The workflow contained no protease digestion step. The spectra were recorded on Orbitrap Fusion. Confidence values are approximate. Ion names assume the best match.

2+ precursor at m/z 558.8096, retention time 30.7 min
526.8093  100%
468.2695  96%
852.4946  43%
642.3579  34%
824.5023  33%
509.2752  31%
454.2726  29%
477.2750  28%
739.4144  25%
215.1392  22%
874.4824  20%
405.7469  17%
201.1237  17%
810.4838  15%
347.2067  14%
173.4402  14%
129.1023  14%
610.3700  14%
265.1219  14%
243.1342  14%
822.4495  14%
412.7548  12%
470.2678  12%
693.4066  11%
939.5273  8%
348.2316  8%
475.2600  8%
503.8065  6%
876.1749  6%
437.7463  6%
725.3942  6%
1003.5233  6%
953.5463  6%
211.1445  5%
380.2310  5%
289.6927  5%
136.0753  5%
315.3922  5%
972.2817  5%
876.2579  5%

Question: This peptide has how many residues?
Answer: Length: 9 residues.

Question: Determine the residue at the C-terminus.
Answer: Valine [V].

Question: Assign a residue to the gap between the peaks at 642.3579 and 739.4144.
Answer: Gap 97.0565: proline (P), residue mass 97.0528.

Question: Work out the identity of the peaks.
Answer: y2+ +M[Oxidation]V at 265.1219, y4+ +PL at 475.2600, y6++ +RK at 380.2310, y7+ +D at 874.4824, y7++ at 437.7463, y8+ +E at 1003.5233, b2+ +LE at 243.1342, b5+ +DRK at 642.3579, b6+ +P at 739.4144, b7+ +L at 852.4946, y2-CH4SO+ at 201.1237, y6-CH4SO++ at 348.2316, y7-CH4SO+ at 810.4838, y7-CH4SO++ at 405.7469, y8-CH4SO+ at 939.5273, a2+ at 215.1392, a7+ at 824.5023, precursor-CH4SO++ at 526.8093

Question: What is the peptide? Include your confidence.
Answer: LEDRKPLM[Oxidation]V
Chance of being right: 99%

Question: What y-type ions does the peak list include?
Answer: y2, y4, y6, y7 and y8.

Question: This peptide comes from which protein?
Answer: Exportin-5 (XPO5, Q9HAV4), residues 281 to 289.

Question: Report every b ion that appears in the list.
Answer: b2, b5, b6 and b7.

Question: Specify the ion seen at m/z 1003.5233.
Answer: The m/z 1003.5233 peak is y8+, meaning the last 8 residues (EDRKPLMV), charge 1+.